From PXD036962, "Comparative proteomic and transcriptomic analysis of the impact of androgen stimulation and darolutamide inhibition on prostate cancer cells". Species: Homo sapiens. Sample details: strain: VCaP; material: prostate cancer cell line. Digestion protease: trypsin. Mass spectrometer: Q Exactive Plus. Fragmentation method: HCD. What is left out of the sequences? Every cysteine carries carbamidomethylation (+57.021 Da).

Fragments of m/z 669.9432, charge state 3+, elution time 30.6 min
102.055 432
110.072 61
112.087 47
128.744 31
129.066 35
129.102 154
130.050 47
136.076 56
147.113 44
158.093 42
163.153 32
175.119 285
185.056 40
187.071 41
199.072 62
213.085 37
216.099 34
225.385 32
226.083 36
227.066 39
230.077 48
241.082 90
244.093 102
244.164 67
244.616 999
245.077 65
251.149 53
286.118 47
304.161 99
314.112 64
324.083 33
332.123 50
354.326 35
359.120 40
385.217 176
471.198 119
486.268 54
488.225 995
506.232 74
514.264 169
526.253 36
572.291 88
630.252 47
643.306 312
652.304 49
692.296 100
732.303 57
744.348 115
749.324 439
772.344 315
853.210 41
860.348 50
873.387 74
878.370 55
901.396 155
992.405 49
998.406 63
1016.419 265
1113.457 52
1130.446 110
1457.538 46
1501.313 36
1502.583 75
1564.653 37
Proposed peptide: RLDEEEEDNEGGEW[+15.9949]ER
Probability: 90%
Modified residues: oxidation on W14
Chemical formula: C80H118N24O37
Calculated monoisotopic mass: 2006.8090 Da
Precursor error: -0.6 ppm
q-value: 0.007
From protein: Eukaryotic translation initiation factor 3 subunit C (EIF3C, Q99613)
Protein's organism: Homo sapiens
Order not fixed by the main ion series: R1-D3, G12-E13
Peak assignments:
102.055 432 Imm-E
110.072 61 ?
112.087 47 Imm-R-17
128.744 31 ?
129.066 35 ?
129.102 154 ?
130.050 47 ?
136.076 56 ?
147.113 44 ?
158.093 42 y1-17
163.153 32 ?
175.119 285 y1
185.056 40 ?
187.071 41 internal EG
199.072 62 ?
213.085 37 ?
216.099 34 internal NE-28
225.385 32 ?
226.083 36 internal NE-18
227.066 39 internal DE-18
230.077 48 internal DN
241.082 90 ?
244.093 102 internal NE
244.164 67 ?
244.616 999 y3-18^2
245.077 65 internal DE
251.149 53 ?
286.118 47 ?
304.161 99 y2
314.112 64 internal EW[+15.9949]-18
324.083 33 ?
332.123 50 internal EW[+15.9949]
354.326 35 ?
359.120 40 internal EDN
385.217 176 b3
471.198 119 ?
486.268 54 a4
488.225 995 y3-18
506.232 74 y3
514.264 169 b4
526.253 36 ?
572.291 88 ?
630.252 47 b10^2
643.306 312 b5
652.304 49 ?
692.296 100 y5
732.303 57 y6-17
744.348 115 a6
749.324 439 y6
772.344 315 b6
853.210 41 ?
860.348 50 y7-18
873.387 74 ?
878.370 55 y7
901.396 155 b7
992.405 49 y8
998.406 63 b8-18
1016.419 265 b8
1113.457 52 ?
1130.446 110 b9
1457.538 46 ?
1501.313 36 ?
1502.583 75 b13
1564.653 37 ?